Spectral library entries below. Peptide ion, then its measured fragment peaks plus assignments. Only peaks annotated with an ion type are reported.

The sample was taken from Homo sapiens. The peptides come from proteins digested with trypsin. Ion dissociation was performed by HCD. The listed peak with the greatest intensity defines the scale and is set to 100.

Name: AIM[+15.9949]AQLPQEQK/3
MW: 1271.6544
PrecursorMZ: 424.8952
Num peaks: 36
129.103 16 y1-H2O
130.087 5 y1-NH3
147.114 11 y1
157.135 21 a2
185.130 7 b2
191.086 6 internal M[+15.9949]A-CO
200.104 2 internal AQ
219.081 11 internal M[+15.9949]A
226.120 18 internal PQ
240.099 4 internal QE-H2O
257.163 6 y2-H2O
258.110 5 internal QE
258.146 9 y2-NH3
261.128 2 internal IM[+15.9949]
268.167 4 b3-CH4SO
275.173 8 y2
306.655 4 y5-NH3 2+
315.168 37 y5 2+
332.166 37 b3
347.141 33 internal M[+15.9949]AQ
355.164 14 internal PQE
386.208 16 y3-H2O
403.204 21 b4
404.214 12 y3
467.267 7 b5-CH4SO
483.221 9 internal PQEQ
503.271 3 a5
514.264 6 y4-H2O
515.249 13 y4-NH3
531.264 21 b5
580.346 2 b6-CH4SO
611.319 4 y5-H2O
612.305 5 y5-NH3
629.330 100 y5
644.343 5 b6
742.413 5 y6
Confidence: near certain

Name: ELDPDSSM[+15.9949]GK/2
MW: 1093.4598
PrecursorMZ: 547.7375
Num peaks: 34
129.102 24 y1-H2O
130.086 7 y1-NH3
147.113 12 y1
185.092 19 internal DP-CO
186.123 7 y2-H2O
204.134 18 y2
213.087 19 internal DP
215.139 100 a2
225.123 47 b2-H2O
229.118 8 internal LD
243.133 11 b2
282.107 5 internal PDS-H2O
287.171 11 y3-CH4SO
300.118 8 internal PDS
328.113 9 internal DPD
337.162 22 y7-CH4SO 2+
340.150 21 b3-H2O
351.169 10 y3
360.153 7 y7-H2O 2+
369.160 59 y7 2+
374.203 9 y4-CH4SO
387.149 5 internal PDSS
426.672 5 y8 2+
438.201 16 y4
461.234 30 y5-CH4SO
525.233 40 y5
576.262 25 y6-CH4SO
622.246 5 y6-H2O
640.260 44 y6
673.314 93 y7-CH4SO
719.299 12 y7-H2O
737.312 85 y7
788.340 33 y8-CH4SO
852.339 17 y8
Confidence: near certain

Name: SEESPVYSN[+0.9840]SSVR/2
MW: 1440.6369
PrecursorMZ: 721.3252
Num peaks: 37
157.097 3 internal SP-CO
158.092 2 y1-NH3
169.133 22 internal PV-CO
175.118 11 y1
185.092 4 internal SP
189.087 41 a2
197.128 9 internal PV
199.071 9 b2-H2O
217.081 62 b2
241.082 4 internal EE-H2O
257.162 3 y2-NH3
259.093 3 internal EE
266.150 2 internal SPV-H2O
284.160 5 internal SPV
328.113 8 b3-H2O
346.124 24 b3
360.192 5 internal PVY
361.219 2 y3
415.146 5 b4-H2O
433.155 6 b4
447.224 3 internal SPVY
448.250 30 y4
505.250 11 y9 2+
512.196 2 b5-H2O
530.208 2 b5
563.279 7 y5
633.289 2 y6-NH3
650.309 31 y6
795.359 3 y7-H2O
796.343 2 y7-NH3
813.372 65 y7
912.441 23 y8
992.463 2 y9-NH3
1009.493 100 y9
1096.524 30 y10
1207.561 7 y11-H2O
1225.566 21 y11
Confidence: near certain

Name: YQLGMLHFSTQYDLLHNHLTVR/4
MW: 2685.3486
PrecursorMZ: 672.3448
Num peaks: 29
110.072 29 H immonium
120.081 10 F immonium
136.076 100 Y immonium
175.120 3 y1
251.149 4 internal LH
275.103 13 b2-NH3
292.129 41 b2
302.152 3 internal LGM
375.234 4 y3
438.741 13 y7 2+
551.828 12 y9 2+
625.378 15 y5
661.004 11 y16 3+
689.343 3 b6-NH3
690.877 5 y11 2+
739.423 21 y6
761.388 18 y19 3+
799.088 35 y20 3+
799.419 65 y20 3+ isotope
805.428 13 y13 2+
825.413 12 b7-H2O
848.945 11 y14 2+
876.485 19 y7
922.481 16 y15 2+
989.570 5 y8
991.010 10 y16 2+
991.516 16 y16 2+ isotope
1102.664 4 y9
1217.679 5 y10
Confidence: near certain

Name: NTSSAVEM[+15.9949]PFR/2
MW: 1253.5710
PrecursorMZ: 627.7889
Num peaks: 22
175.118 29 y1
188.102 62 a2
198.086 10 b2-H2O
199.071 33 b2-NH3
216.097 100 b2
285.118 19 b3-H2O
372.146 8 b4-H2O
402.211 17 y3-NH3
419.239 50 y3
443.186 7 b5-H2O
444.170 6 b5-NH3
502.275 54 y4-CH4SO
566.273 29 y4
631.316 50 y5-CH4SO
695.315 71 y5
730.381 62 y6-CH4SO
794.376 44 y6
801.426 30 y7-CH4SO
865.415 23 y7
952.451 25 y8
975.485 58 y9-CH4SO
1039.479 45 y9
Confidence: near certain

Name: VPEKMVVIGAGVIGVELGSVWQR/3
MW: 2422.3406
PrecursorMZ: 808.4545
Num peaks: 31
169.133 4 a2
175.119 21 y1
197.129 11 b2
227.102 4 internal PE
229.118 4 internal VE
242.149 5 internal IGA
285.156 11 internal GAGV
286.149 5 y2-NH3
303.177 17 y2
355.197 4 internal PEK
399.226 3 internal IGVE
472.230 5 y3-NH3
486.237 4 internal PEKM
489.257 50 y3
541.302 4 b11 2+
567.290 5 b5-H2O
585.305 6 b5
588.324 17 y4
675.355 43 y5
684.371 27 b6
732.377 100 y6
783.438 11 b7
845.459 42 y7
896.525 11 b8
956.494 5 y8-H2O
974.497 35 y8
1073.577 7 y9
1081.604 28 b11
1130.594 36 y10
1180.666 14 b12
1243.686 12 y11
Confidence: near certain